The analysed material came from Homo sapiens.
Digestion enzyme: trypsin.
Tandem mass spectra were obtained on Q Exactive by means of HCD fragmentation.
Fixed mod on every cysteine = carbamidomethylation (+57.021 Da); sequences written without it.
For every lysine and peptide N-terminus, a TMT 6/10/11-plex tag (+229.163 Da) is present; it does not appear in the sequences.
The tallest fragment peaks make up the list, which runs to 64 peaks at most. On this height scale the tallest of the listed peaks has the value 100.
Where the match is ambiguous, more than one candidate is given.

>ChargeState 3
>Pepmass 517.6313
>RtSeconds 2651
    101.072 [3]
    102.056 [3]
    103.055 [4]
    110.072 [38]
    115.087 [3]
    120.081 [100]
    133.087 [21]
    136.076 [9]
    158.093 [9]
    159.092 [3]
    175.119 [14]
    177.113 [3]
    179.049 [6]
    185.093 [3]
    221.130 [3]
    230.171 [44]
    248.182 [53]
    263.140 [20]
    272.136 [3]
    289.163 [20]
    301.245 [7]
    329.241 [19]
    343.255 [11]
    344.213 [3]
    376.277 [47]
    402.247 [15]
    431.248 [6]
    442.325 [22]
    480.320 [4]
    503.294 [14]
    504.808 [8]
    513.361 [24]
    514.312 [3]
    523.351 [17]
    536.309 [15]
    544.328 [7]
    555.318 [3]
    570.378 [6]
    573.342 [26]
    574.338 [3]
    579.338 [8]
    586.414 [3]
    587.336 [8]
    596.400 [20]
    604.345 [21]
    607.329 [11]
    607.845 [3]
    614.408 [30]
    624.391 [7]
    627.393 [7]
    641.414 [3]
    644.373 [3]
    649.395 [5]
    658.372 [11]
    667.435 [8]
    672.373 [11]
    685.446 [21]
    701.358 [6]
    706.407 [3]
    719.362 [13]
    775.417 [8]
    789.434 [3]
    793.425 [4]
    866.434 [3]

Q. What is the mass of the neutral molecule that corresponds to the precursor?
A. Subtract 1.00728 from the m/z and multiply the result by 3: 1549.872 Da.

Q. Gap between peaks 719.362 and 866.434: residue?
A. A residue mass of 147.068, that of phenylalanine (F), matches the observed gap of 147.072.

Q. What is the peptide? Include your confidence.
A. VLATAFDTTLGGR
P(correct): 0.99
Also possible: none found

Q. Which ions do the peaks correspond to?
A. 175.119 y1 | 289.163 y3 | 402.247 y4 | 503.294 y5 | 604.345 y6 | 719.362 y7 | 866.434 y8 | 329.241 b1 | 442.325 b2 | 513.361 b3 | 614.408 b4 | 685.446 b5 | 158.093 y1-NH3 | 272.136 y3-NH3 | 701.358 y7-H2O | 596.400 b4-H2O | 667.435 b5-H2O | 301.245 a1 | 586.414 a4 | 120.081 imm F | 230.171 intact tag

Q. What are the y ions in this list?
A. y1, y3, y4, y5, y6, y7 and y8.